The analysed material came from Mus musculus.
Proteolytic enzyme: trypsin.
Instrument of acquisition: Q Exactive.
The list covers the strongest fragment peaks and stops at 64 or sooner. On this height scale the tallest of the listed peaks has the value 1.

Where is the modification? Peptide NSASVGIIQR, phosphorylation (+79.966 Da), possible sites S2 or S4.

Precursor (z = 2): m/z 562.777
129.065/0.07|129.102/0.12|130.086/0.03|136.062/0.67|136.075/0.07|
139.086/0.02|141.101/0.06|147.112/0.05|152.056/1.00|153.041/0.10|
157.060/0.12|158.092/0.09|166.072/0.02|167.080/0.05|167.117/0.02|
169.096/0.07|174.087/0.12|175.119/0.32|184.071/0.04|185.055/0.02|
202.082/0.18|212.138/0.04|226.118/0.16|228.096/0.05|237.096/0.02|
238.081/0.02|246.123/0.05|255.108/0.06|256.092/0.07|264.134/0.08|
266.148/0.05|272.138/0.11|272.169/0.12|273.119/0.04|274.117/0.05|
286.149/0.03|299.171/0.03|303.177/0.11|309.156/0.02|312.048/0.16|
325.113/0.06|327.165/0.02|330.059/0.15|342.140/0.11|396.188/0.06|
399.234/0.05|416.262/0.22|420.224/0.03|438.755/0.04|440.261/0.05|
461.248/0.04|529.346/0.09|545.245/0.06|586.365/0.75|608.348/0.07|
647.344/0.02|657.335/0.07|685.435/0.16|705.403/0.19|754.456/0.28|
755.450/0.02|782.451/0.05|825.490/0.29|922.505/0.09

Modified at S4: NSAS[Phospho]VGIIQR. Modification at S4 explains b2 at 202.082 and b3 at 273.119; modification at S2 does not.

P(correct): 99%
Ions assigned: y1-NH3 (158.092), a2 (174.087), y1 (175.119), b2-H2O (184.071), b2-NH3 (185.055), b2 (202.082), b3-H2O (255.108), b3-NH3 (256.092), b3 (273.119), y2-NH3 (286.149), y2 (303.177), b4-H3PO4 (342.140), y3-NH3 (399.234), y3 (416.262), y4 (529.346), y5 (586.365), y6 (685.435), y7-H3PO4 (754.456), y8-H3PO4 (825.490)